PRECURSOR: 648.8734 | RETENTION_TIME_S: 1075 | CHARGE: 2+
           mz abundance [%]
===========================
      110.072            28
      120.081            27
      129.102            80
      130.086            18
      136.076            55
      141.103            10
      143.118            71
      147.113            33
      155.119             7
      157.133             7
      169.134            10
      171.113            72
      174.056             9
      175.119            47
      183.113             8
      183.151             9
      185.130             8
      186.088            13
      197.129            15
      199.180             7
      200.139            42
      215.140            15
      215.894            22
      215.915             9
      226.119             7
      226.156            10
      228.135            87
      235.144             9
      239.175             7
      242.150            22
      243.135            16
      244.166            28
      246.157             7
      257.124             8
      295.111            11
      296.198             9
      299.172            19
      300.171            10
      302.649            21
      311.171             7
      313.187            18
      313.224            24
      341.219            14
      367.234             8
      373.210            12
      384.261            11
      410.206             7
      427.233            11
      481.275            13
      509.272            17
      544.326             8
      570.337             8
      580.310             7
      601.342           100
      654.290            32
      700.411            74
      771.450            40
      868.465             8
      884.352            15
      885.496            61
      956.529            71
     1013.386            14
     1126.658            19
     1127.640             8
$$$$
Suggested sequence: AVGLANAVGGQALR (confidence 99%)
Modified residues: none; Formula: C55H97N19O17; Monoisotopic mass: 1295.7310 Da; Bond coverage: 9 of 13; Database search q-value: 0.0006; Precursor neutral mass: 1295.732 Da; Residues whose order the peaks leave open: A1-V2, G10-L13
Annotation:
y1: 175.119
y5: 544.326
y6: 601.342
y7: 700.411
y8: 771.450
y9: 885.496
y10: 956.529
b2: 171.113
b3: 228.135
b4: 341.219
y9-NH3: 868.465
b6-NH3: 509.272
b7-NH3: 580.310
a2: 143.118
a3: 200.139
a4: 313.224
int. LA-CO: 157.133
int. LA: 185.130
int. AN: 186.088
int. GLA: 242.150
int. ANA: 257.124
int. LAN: 299.172
int. QAL: 313.187

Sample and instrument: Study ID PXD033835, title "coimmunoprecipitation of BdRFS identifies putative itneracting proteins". Species of origin: Brachypodium distachyon. Recorded for this sample: material: leaf; health: healthy; extract: co-immunoprecipitation eluate, in-gel trypsin digest. Digestion enzyme: trypsin. MS/MS on Q Exactive HF, fragmentation by HCD.